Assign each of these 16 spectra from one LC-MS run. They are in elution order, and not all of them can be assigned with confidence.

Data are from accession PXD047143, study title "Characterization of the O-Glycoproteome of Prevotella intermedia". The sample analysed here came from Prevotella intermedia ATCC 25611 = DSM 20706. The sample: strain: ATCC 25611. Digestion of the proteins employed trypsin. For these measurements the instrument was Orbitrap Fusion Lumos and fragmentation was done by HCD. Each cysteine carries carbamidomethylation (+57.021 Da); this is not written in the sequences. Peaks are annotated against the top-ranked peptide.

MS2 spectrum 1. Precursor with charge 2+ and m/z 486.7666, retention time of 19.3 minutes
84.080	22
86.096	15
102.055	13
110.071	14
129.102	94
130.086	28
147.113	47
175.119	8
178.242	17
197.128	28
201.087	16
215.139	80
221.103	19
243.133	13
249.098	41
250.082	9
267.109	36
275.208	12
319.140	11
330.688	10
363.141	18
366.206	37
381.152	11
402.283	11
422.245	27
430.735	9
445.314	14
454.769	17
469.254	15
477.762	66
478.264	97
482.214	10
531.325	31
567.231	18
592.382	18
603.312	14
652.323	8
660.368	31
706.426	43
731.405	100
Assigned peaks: 147.11 y1 | 275.21 y2 | 445.31 y4 | 592.38 y5 | 706.43 y6 | 422.25 y7 2+ | 267.11 b2 | 381.15 b3 | 129.10 y1-H2O | 130.09 y1-NH3 | 249.10 b2-H2O | 363.14 b3-H2O | 567.23 b5-H2O | 102.06 a1 | 477.76 p-H2O 2+ | 319.14 NFG internal | 84.08 immonium K-NH3 | 86.10 immonium L/I | 110.07 immonium H
Call: EHNFGLKK
Certainty: very high, 99%
Matched intensity: 48%; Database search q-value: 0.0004; Protein's organism: Prevotella intermedia; Observed mass: 971.519 Da; Stretches of unproven order: G5-L6

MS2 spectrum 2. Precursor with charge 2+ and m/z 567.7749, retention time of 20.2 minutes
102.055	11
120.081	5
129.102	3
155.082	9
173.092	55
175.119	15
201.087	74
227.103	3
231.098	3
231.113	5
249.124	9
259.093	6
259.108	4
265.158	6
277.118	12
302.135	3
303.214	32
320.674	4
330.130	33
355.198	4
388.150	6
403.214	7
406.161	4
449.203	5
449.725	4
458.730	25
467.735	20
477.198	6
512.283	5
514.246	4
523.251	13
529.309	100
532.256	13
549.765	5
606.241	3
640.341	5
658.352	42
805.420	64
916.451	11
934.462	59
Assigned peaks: 175.12 y1 | 303.21 y2 | 529.31 y4 | 265.16 y4 2+ | 658.35 y5 | 805.42 y6 | 403.21 y6 2+ | 934.46 y7 | 467.74 y7 2+ | 532.26 y8 2+ | 201.09 b2 | 330.13 b3 | 477.20 b4 | 606.24 b5 | 512.28 y4-NH3 | 640.34 y5-H2O | 320.67 y5-H2O 2+ | 916.45 y7-H2O | 458.73 y7-H2O 2+ | 523.25 y8-H2O 2+ | 173.09 a2 | 302.14 a3 | 449.20 a4 | 227.10 EP internal | 231.10 EE-CO internal | 249.12 EF-CO internal | 259.09 EE internal | 259.11 EF-H2O internal | 277.12 EF internal | 355.20 PEK internal | 388.15 EEF-H2O internal | 406.16 EEF internal | 102.06 immonium E | 120.08 immonium F
Call: AEEFEPEKR
Certainty: very high, 99%
Matched intensity: 96%; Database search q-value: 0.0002; Observed mass: 1133.535 Da; Stretches of unproven order: P6-E7

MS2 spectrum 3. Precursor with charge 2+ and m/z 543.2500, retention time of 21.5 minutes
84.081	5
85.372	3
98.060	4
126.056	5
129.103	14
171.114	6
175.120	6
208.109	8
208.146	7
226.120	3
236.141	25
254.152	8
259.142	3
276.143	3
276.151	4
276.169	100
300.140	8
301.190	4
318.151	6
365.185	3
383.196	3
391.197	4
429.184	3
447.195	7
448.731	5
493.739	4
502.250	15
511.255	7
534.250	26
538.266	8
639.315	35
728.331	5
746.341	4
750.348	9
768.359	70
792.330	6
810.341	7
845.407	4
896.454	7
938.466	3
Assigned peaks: 175.12 y1 | 276.17 y2 | 391.20 y3 | 538.27 y4 | 639.32 y5 | 768.36 y6 | 896.45 y7 | 448.73 y7 2+ | 318.15 b2 | 447.20 b3 | 810.34 b6 | 259.14 y2-NH3 | 750.35 y6-H2O | 254.15 b2-CH4SO | 300.14 b2-H2O | 383.20 b3-CH4SO | 429.18 b3-H2O | 746.34 b6-CH4SO | 792.33 b6-H2O | 511.26 p-CH4SO 2+ | 534.25 p-H2O 2+ | 84.08 immonium K-NH3
Call: [Acetyl]-M[Oxidation]KETFDTR
Certainty: very high, 99%
Matched intensity: 74%; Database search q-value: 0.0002; Observed mass: 1084.485 Da; Stretches of unproven order: none

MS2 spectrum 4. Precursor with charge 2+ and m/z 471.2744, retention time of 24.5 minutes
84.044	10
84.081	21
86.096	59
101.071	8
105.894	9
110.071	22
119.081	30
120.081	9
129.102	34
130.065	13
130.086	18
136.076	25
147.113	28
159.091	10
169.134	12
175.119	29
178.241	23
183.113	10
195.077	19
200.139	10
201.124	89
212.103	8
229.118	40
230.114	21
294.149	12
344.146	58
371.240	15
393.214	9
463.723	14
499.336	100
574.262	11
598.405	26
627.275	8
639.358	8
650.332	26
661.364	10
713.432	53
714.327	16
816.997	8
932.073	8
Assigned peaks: 175.12 y1 | 371.24 y3 | 713.43 y6 | 229.12 b2 | 201.12 a2 | 84.04 immonium E-H2O | 84.08 immonium K-NH3
Call: EVVKDVPR
Certainty: moderate, 70%
Observed mass: 940.534 Da

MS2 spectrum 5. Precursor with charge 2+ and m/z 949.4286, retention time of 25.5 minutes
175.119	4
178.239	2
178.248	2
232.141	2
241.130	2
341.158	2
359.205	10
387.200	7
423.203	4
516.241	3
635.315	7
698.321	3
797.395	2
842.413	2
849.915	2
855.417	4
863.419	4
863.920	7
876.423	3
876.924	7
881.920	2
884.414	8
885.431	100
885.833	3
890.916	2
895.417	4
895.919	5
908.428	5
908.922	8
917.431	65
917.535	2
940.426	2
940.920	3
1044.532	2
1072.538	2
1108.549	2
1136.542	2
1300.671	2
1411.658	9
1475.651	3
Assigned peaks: 175.12 y1 | 423.20 y3 | 387.20 b3 | 516.24 b4 | 1136.54 b9 | 1475.65 b12 | 698.32 y6-CH4SO | 797.40 y7-CH4SO | 241.13 b2-NH3 | 1072.54 b9-CH4SO | 1411.66 b12-CH4SO | 359.21 a3 | 1108.55 a9 | 917.43 p-CH4SO 2+ | 940.43 p-H2O 2+ | 940.92 p-NH3 2+
Call: TREEFM[Oxidation]NLVHSDTM[Oxidation]R
Certainty: high, 90%
Matched intensity: 40%; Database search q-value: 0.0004; Protein's organism: Prevotella intermedia; Observed mass: 1896.843 Da; Stretches of unproven order: T1-E3, F5-V9, H10-D12, T13-M14

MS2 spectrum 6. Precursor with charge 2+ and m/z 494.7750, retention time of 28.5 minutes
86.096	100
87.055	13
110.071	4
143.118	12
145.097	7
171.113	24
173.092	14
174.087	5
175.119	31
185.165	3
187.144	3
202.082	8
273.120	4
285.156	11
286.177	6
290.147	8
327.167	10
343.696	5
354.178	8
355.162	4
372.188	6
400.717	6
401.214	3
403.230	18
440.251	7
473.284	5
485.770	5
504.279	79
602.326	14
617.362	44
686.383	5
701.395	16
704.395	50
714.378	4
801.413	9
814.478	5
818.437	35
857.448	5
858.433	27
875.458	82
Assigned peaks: 175.12 y1 | 290.15 y2 | 403.23 y3 | 504.28 y4 | 617.36 y5 | 704.40 y6 | 818.44 y7 | 875.46 y8 | 171.11 b2 | 285.16 b3 | 372.19 b4 | 273.12 y2-NH3 | 686.38 y6-H2O | 343.70 y6-H2O 2+ | 801.41 y7-NH3 | 400.72 y7-H2O 2+ | 857.45 y8-H2O | 858.43 y8-NH3 | 354.18 b4-H2O | 355.16 b4-NH3 | 143.12 a2 | 485.77 p-H2O 2+ | 174.09 NS-CO internal | 202.08 NS internal | 86.10 immonium L/I | 87.06 immonium N
Call: LGNSLTLDR
Certainty: very high, 99%
Matched intensity: 85%; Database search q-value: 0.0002; Protein's organism: Prevotella intermedia; Observed mass: 987.535 Da; Stretches of unproven order: none

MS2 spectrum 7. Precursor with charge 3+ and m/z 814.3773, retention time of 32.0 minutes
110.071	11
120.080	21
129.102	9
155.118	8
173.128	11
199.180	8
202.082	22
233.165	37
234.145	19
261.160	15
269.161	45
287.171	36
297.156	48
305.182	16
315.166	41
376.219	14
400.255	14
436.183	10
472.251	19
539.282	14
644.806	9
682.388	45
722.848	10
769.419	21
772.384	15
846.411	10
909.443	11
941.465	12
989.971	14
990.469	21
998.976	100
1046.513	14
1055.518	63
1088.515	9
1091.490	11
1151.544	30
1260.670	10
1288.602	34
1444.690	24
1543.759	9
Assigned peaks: 472.25 y4 | 682.39 y6 | 769.42 y7 | 261.16 b2 | 1260.67 y12-CH4SO | 1543.76 y14-NH3 | 772.38 y14-NH3 2+ | 233.17 a2 | 110.07 immonium H | 120.08 immonium F
Call: FLEESDCHVAISM[Oxidation]HSPIPAER
Certainty: low, 60%
Observed mass: 2440.110 Da

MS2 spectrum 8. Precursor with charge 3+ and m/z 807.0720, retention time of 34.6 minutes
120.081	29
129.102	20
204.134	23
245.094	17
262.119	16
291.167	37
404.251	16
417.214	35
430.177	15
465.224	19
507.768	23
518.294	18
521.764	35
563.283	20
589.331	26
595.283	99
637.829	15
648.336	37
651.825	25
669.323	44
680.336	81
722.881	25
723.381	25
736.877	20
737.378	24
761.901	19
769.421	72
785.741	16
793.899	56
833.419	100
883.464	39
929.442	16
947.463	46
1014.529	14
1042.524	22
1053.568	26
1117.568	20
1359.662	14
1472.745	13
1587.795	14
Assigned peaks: 204.13 y2 | 291.17 y3 | 404.25 y4 | 518.29 y5 | 589.33 y6 | 833.42 y8 | 417.21 y8 2+ | 947.46 y9 | 1117.57 y11 | 262.12 b2 | 669.32 b5 | 929.44 b7 | 465.22 b7 2+ | 1042.52 b8 | 521.76 b8 2+ | 595.28 b9 2+ | 651.83 b10 2+ | 1359.66 b11 | 680.34 b11 2+ | 1472.75 b12 | 736.88 b12 2+ | 793.90 b13 2+ | 129.10 y1-H2O | 769.42 y8-CH4SO | 883.46 y9-CH4SO | 1053.57 y11-CH4SO | 737.38 y14-NH3 2+ | 245.09 b2-NH3 | 1014.53 a8 | 785.74 p-CH4SO 3+ | 430.18 NPM[Oxidation]A internal | 120.08 immonium F
Call: FNNHRPYLM[Oxidation]LGINPM[Oxidation]ANLSGK
Certainty: very high, 99%
Matched intensity: 85%; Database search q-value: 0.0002; Observed mass: 2418.194 Da; Stretches of unproven order: F1-N2, N3-R5, P6-Y7, P14-M15, G20-K21

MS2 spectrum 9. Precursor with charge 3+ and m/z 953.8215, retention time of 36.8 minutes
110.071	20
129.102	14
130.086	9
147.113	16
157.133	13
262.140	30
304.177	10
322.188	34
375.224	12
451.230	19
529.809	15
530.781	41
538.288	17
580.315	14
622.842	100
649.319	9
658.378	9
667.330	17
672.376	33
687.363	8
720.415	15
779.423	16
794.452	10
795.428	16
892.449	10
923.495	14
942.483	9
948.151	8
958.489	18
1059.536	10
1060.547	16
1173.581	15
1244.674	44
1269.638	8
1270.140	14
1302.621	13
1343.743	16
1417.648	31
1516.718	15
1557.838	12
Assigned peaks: 147.11 y1 | 262.14 y2 | 375.22 y3 | 538.29 y4 | 667.33 y5 | 795.43 y6 | 958.49 y7 | 1059.54 y8 | 1173.58 y9 | 1302.62 y10 | 1417.65 y11 | 1516.72 y12 | 1269.64 y21 2+ | 322.19 b3 | 451.23 b4 | 720.42 b6 | 529.81 b9 2+ | 1244.67 b11 | 622.84 b11 2+ | 1343.74 b12 | 672.38 b12 2+ | 1557.84 b14 | 779.42 b14 2+ | 129.10 y1-H2O | 130.09 y1-NH3 | 649.32 y5-H2O | 304.18 b3-H2O | 892.45 b16-NH3 2+ | 942.48 b17-H2O 2+ | 157.13 a2 | 948.15 p-NH3 3+ | 110.07 immonium H | 1270.14 y21 2+ M+1
Call: ALHEIRPIQADVVDENTYKEYLDK
Certainty: very high, 99%
Matched intensity: 85%; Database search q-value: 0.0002; Protein's organism: Prevotella intermedia; Observed mass: 2858.443 Da; Stretches of unproven order: A1-H3, I5-R6, P7-Q9, A10-D11

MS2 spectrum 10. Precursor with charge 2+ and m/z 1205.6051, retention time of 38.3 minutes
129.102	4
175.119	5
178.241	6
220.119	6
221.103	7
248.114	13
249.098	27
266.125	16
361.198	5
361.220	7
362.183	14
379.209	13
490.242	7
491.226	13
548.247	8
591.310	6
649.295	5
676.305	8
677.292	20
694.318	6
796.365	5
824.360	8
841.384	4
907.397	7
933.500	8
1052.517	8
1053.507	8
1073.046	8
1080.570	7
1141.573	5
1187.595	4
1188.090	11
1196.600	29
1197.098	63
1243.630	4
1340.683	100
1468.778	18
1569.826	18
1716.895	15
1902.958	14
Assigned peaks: 175.12 y1 | 361.22 y3 | 591.31 y5 | 933.50 y8 | 1080.57 y9 | 1243.63 y10 | 1340.68 y11 | 1468.78 y12 | 1569.83 y13 | 1716.90 y14 | 1902.96 y16 | 1073.05 y18 2+ | 1141.57 y19 2+ | 266.13 b2 | 379.21 b3 | 694.32 b6 | 841.38 b7 | 248.11 b2-H2O | 249.10 b2-NH3 | 361.20 b3-H2O | 362.18 b3-NH3 | 490.24 b4-H2O | 491.23 b4-NH3 | 548.25 b5-NH3 | 676.31 b6-H2O | 677.29 b6-NH3 | 824.36 b7-NH3 | 1052.52 b9-H2O | 1053.51 b9-NH3 | 1196.60 p-H2O 2+ | 1197.10 p-NH3 2+
Call: QHLEGEFTKPYFTQLTESVR
Certainty: very high, 99%
Matched intensity: 90%; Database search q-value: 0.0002; Protein's organism: Prevotella intermedia; Observed mass: 2409.196 Da; Stretches of unproven order: G5-E6, T13-L15, T16-E17, S18-V19

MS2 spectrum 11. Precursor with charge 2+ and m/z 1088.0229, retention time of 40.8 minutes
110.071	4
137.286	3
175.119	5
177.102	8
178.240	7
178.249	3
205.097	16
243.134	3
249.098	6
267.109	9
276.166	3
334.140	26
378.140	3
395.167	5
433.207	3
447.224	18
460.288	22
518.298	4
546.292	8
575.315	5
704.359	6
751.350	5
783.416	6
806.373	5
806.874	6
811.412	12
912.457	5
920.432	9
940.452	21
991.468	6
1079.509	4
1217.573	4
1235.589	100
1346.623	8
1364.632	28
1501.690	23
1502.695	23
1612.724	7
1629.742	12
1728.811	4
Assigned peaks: 175.12 y1 | 276.17 y2 | 460.29 y4 | 575.32 y5 | 704.36 y6 | 920.43 y8 | 991.47 y9 | 1235.59 y11 | 1364.63 y12 | 1501.69 y13 | 751.35 y13 2+ | 1629.74 y14 | 1728.81 y15 | 205.10 b2 | 334.14 b3 | 447.22 b4 | 546.29 b5 | 811.41 b7 | 940.45 b8 | 1217.57 y11-H2O | 1346.62 y12-H2O | 1612.72 y14-NH3 | 806.37 y14-H2O 2+ | 912.46 y16-H2O 2+ | 177.10 a2 | 518.30 a5 | 783.42 a7 | 1079.51 p-NH3 2+ | 243.13 EL internal | 249.10 HE-H2O internal | 267.11 HE internal | 395.17 QHE internal | 110.07 immonium H | 806.87 y14-H2O 2+ M+1 | 1502.70 y13 M+1
Call: GFELVQHEPFASEEDAITR
Certainty: very high, 99%
Matched intensity: 96%; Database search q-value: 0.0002; Protein's organism: Prevotella intermedia; Observed mass: 2174.031 Da; Stretches of unproven order: G1-F2, P9-F10, S12-E13, A16-I17

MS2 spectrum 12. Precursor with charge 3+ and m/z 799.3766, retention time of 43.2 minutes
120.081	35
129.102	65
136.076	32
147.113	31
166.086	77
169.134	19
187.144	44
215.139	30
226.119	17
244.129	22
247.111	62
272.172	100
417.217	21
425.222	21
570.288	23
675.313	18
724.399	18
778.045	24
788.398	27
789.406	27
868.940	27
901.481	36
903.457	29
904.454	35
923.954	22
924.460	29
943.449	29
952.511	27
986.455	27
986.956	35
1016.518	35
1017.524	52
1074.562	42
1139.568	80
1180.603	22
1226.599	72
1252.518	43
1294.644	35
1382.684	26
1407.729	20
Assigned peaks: 147.11 y1 | 425.22 y3 | 1252.52 y10 | 675.31 b5 | 788.40 b6 | 901.48 b7 | 986.46 b16 2+ | 129.10 y1-H2O | 724.40 b6-CH4SO | 952.51 b8-CH4SO | 778.05 p-CH4SO 3+ | 120.08 immonium F | 136.08 immonium Y | 789.41 b6 M+1 | 986.96 b16 2+ M+1
Call: ERIEM[Oxidation]LIDKGSFEEYDMFK
Certainty: high, 90%
Matched intensity: 32%; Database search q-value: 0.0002; Observed mass: 2395.108 Da; Stretches of unproven order: E1-M5, D8-K9, G10-D16, M17-F18
Probable co-eluting peptide: TIGVSPVGCAVFAYR (2+, m/z 798.92): 215.14 b2 | 943.45 y8 | 1139.57 y10 | 1226.60 y11 | 1382.68 y13

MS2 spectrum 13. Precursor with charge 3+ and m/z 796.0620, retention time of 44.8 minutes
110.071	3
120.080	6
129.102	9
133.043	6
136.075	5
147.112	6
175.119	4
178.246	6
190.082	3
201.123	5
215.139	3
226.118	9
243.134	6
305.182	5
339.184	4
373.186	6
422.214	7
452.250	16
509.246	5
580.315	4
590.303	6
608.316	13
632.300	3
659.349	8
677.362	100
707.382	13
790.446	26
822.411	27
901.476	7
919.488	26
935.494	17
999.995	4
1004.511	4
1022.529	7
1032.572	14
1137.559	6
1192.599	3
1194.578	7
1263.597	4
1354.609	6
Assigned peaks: 147.11 y1 | 305.18 y3 | 452.25 y4 | 580.32 y5 | 677.36 y6 | 339.18 y6 2+ | 790.45 y7 | 919.49 y8 | 1032.57 y9 | 1192.60 y10 | 422.21 b4 | 509.25 b5 | 608.32 b6 | 707.38 b7 | 822.41 b8 | 935.49 b9 | 1022.53 b10 | 1137.56 b11 | 1194.58 b12 | 1354.61 b13 | 659.35 y6-H2O | 901.48 y8-H2O | 590.30 b6-H2O | 1004.51 b10-H2O | 129.10 a2 | 201.12 LS internal | 215.14 LE-CO internal | 226.12 PQ internal | 243.13 LE internal | 373.19 PQF internal | 110.07 immonium H | 120.08 immonium F | 133.04 immonium C(cam)
Call: GVHQSVVDLSDGCLEIPQFGTK
Certainty: very high, 99%
Matched intensity: 93%; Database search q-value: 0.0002; Observed mass: 2385.164 Da; Stretches of unproven order: G1-Q4, G20-T21

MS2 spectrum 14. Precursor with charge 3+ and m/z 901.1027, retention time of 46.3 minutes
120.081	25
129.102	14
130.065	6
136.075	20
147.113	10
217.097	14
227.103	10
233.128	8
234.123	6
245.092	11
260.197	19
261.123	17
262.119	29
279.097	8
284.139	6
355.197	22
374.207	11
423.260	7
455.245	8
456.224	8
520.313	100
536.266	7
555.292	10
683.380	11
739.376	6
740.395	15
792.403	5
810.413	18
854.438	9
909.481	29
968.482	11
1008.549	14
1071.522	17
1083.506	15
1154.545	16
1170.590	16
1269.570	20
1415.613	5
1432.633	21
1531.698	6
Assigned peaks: 147.11 y1 | 260.20 y2 | 423.26 y3 | 520.31 y4 | 683.38 y5 | 740.40 y6 | 854.44 y7 | 968.48 y8 | 1083.51 y9 | 1154.55 y10 | 1269.57 y11 | 1432.63 y12 | 1531.70 y13 | 262.12 b2 | 1071.52 b9 | 536.27 b9 2+ | 1170.59 b10 | 129.10 y1-H2O | 1415.61 y12-NH3 | 245.09 b2-NH3 | 234.12 a2 | 227.10 PE internal | 233.13 YP-CO internal | 261.12 YP internal | 279.10 YD internal | 284.14 PW internal | 355.20 PEK internal | 374.21 PYL internal | 456.22 PWTA internal | 555.29 PWTAV internal | 739.38 PEKPWT internal | 120.08 immonium F | 136.08 immonium Y
Call: FNPEKPWTAVVYDADNNGYPYLK
Certainty: very high, 99%
Matched intensity: 85%; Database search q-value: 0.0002; Observed mass: 2700.286 Da; Stretches of unproven order: F1-N2, P3-A9

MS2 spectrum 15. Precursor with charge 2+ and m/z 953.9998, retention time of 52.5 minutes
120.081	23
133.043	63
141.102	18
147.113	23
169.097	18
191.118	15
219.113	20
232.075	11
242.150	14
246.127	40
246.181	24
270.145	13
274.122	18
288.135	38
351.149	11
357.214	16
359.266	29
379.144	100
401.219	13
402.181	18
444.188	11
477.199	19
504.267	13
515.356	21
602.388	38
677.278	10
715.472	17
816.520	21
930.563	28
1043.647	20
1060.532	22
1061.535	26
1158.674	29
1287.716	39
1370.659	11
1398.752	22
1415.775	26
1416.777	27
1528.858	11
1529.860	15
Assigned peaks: 147.11 y1 | 246.18 y2 | 359.27 y3 | 515.36 y5 | 602.39 y6 | 715.47 y7 | 816.52 y8 | 930.56 y9 | 1043.65 y10 | 1158.67 y11 | 1287.72 y12 | 1415.78 y13 | 1528.86 y14 | 219.11 b2 | 379.14 b3 | 1398.75 y13-NH3 | 191.12 a2 | 351.15 a3 | 232.08 AC internal | 242.15 LQ internal | 246.13 CL-CO internal | 274.12 CL internal | 357.21 LSGV internal | 402.18 CLQ internal | 120.08 immonium F | 133.04 immonium C(cam) | 1416.78 y13 M+1 | 1529.86 y14 M+1
Call: FACLQEDLNTLSGVLVK
Certainty: very high, 99%
Matched intensity: 78%; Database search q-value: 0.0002; Observed mass: 1905.985 Da; Stretches of unproven order: F1-A2, G13-V14

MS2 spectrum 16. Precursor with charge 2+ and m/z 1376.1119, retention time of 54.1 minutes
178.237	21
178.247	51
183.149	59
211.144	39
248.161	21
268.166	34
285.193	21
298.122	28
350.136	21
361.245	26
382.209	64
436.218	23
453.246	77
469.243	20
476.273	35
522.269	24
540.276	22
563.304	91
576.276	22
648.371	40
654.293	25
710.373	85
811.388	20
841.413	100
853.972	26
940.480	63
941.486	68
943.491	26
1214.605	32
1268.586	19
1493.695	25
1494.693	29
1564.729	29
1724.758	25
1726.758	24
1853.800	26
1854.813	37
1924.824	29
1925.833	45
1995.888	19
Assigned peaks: 248.16 y2 | 361.25 y3 | 476.27 y4 | 563.30 y5 | 710.37 y6 | 841.41 y7 | 940.48 y8 | 298.12 b3-H2O | 654.29 b7-NH3 | 268.17 PLG internal | 350.14 ADY internal | 382.21 PLGN internal | 453.25 PLGNA internal | 540.28 PLGNAS internal | 941.49 y8 M+1
Call: MSPLGNASAAECADYCIVMFSDLTK
Certainty: high, 90%
Matched intensity: 51%; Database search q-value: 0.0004; Observed mass: 2750.209 Da; Stretches of unproven order: M1-I17, T24-K25